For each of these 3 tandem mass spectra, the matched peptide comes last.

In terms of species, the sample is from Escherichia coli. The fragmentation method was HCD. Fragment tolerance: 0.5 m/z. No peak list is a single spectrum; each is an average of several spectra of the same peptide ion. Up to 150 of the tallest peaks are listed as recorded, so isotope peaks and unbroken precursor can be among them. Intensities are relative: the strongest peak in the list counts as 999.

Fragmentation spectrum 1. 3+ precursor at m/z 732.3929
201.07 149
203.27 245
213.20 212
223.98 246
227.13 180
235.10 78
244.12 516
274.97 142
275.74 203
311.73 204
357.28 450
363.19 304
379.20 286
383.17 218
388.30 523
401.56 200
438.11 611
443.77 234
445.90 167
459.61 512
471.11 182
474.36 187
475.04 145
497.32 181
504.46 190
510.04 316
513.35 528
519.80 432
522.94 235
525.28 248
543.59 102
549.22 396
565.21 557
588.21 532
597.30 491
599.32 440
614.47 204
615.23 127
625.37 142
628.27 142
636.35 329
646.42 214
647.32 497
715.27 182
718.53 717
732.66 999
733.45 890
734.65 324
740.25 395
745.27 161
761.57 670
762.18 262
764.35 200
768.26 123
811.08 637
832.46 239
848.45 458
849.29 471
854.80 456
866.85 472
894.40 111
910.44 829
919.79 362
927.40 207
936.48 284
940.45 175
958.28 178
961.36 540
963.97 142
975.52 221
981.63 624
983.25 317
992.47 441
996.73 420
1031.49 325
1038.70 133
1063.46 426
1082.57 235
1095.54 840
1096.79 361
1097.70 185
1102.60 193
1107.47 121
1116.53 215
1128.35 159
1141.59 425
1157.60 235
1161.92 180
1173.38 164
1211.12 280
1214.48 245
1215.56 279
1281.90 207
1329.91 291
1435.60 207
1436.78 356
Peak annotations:
388.30  y4+
981.63  y9+
1038.70  y10+ +G
519.80  y10++
1095.54  y11+ +G
357.28  b3+ +KLN[Deamidated]
614.47  b6+ +SAV
761.57  b7+ +F
1157.60  b12+
854.80  b17++
961.36  b19++ +VI
996.73  b20++ +A
497.32  b5-H2O+
1082.57  b11-H2O+
Candidate: KLN[Deamidated]SAVFPGGQGGPLM[Oxidation]HVIAGK - confident

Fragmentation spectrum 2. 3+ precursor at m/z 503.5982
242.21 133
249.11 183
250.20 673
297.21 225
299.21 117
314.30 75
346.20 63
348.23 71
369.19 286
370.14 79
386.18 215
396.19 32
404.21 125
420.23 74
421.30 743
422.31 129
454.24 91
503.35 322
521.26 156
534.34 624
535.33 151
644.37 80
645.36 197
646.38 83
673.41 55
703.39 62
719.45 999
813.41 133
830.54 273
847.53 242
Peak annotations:
534.34  y5+
847.53  y8+ +QGQ
386.18  b4+
297.21  b3-H2O+
369.19  b4-NH3+
521.26  a5+
644.37  b6-H2O+ or y6-H2O+
645.36  b6-NH3+ or y6-NH3+
719.45  y7+ or y13++
370.14  b4-NH3+ 13C
535.33  y5+ 13C
Candidate: ANEAYLQGQL[Label:13C(6)]GNPK - probable

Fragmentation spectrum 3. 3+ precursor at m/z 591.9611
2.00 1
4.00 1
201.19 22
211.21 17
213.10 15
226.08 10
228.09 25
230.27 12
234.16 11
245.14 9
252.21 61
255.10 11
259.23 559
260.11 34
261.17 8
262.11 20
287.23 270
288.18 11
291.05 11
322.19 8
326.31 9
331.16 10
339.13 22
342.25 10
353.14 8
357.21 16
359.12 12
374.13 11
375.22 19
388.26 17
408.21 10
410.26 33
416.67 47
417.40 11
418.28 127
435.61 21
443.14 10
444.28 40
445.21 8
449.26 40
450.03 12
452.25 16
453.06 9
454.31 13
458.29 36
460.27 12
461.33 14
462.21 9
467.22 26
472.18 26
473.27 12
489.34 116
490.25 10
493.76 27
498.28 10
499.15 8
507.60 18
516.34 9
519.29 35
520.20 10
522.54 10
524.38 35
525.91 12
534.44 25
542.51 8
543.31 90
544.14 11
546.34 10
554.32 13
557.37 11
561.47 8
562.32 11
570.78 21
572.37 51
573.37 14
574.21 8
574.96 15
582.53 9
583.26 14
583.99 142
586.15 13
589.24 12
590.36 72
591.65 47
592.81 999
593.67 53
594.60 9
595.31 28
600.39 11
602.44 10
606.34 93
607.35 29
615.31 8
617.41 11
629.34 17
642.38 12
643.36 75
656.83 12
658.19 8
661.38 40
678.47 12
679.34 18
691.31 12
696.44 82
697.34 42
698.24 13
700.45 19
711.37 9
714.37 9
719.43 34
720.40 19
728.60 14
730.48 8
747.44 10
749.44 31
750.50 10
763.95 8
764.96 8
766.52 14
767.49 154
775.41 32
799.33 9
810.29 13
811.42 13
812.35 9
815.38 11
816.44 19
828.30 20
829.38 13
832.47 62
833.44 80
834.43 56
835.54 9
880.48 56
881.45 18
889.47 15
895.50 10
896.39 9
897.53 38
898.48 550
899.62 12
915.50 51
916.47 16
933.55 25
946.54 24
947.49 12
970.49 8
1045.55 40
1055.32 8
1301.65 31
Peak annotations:
262.11  y2+ +DK
375.22  y3+ +L
606.34  y6+ +SGS
719.43  y7+ +I
833.44  y8+ +N
946.54  y9+ +I
454.31  b4+
828.30  b7+ +DQM
444.28  y4-H2O+
211.21  b2-H2O+
679.34  b6-H2O+
201.19  a2+
445.21  y4-H2O+ 13C
607.35  y6+ 13C
720.40  y7+ 13C
829.38  b7+ 13C
947.49  y9+ 13C
Candidate: EVQPDQMINISGSLDK - probable